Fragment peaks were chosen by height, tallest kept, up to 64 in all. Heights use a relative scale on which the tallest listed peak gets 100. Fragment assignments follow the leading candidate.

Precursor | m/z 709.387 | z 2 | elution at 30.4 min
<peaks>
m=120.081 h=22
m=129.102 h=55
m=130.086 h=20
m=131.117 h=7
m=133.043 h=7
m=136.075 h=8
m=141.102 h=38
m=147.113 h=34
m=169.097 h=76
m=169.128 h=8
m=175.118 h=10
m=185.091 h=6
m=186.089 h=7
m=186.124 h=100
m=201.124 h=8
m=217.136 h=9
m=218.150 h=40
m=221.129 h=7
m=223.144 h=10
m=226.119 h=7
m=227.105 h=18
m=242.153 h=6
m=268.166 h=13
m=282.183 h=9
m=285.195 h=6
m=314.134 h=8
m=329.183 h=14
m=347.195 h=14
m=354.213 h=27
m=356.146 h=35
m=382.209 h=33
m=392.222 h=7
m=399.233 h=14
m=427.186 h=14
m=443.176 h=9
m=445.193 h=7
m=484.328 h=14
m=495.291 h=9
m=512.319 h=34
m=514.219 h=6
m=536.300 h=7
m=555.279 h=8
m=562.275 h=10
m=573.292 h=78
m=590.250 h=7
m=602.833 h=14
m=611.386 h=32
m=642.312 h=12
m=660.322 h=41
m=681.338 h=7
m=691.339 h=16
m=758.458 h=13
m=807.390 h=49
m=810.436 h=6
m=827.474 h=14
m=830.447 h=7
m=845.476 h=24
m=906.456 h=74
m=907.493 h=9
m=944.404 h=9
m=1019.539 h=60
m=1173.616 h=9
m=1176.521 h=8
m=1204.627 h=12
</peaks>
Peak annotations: 147.113 y1+, 218.150 y2+, 347.195 y3+, 573.292 y5+, 660.322 y6+, 807.390 y7+, 906.456 y8+, 1019.539 y9+, 602.833 y10++, 399.233 b4+, 512.319 b5+, 611.386 b6+, 758.458 b7+, 845.476 b8+, 536.300 b10++, 129.102 y1-H2O+, 130.086 y1-NH3+, 201.124 y2-NH3+, 329.183 y3-H2O+, 555.279 y5-H2O+, 642.312 y6-H2O+, 382.209 b4-NH3+, 495.291 b5-NH3+, 827.474 b8-H2O+, 186.124 a3+, 484.328 a5+, 185.091 int. SP, 227.105 int. PE, 285.195 int. VK(cam), 314.134 int. SPE, 356.146 int. PEE, 443.176 int. SPEE, 120.081 Imm-F
Likeliest peptide: GGVK(cam)IVFSPEEAK
Certainty: likely, 75%
Also possible: other [unlikely, 25%]

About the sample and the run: Organism: Mus musculus. Conditions of this sample: material: liver; extract: carbamyl-lysine peptide immunoenrichment. Digestion of the proteins employed trypsin. Fragmentation was carried out by HCD, with Orbitrap Fusion Lumos as the instrument.